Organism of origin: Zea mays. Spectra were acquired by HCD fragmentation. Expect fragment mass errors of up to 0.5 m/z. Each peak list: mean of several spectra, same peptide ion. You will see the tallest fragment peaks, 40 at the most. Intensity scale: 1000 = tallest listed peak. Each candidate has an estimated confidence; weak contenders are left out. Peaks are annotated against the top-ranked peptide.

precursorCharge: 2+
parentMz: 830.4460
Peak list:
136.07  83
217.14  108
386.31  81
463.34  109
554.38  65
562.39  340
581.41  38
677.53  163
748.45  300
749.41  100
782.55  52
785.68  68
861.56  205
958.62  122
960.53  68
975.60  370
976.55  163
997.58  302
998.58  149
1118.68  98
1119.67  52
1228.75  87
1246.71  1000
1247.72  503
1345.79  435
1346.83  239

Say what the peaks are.
a4 386.31, y3 463.34, b6-H2O 554.38, y4 562.39, y5 677.53, y6 748.45, y6+i 749.41, b8-NH3 782.55, y7 861.56, y8-NH3 958.62, y8 975.60, y8+i 976.55, y11-H2O 1228.75, y11 1246.71, y11+i 1247.72, y12 1345.79, y12+i 1346.83

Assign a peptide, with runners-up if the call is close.
TNVVGTLNLADVC[Carbamidomethyl]RK
P(correct): 99%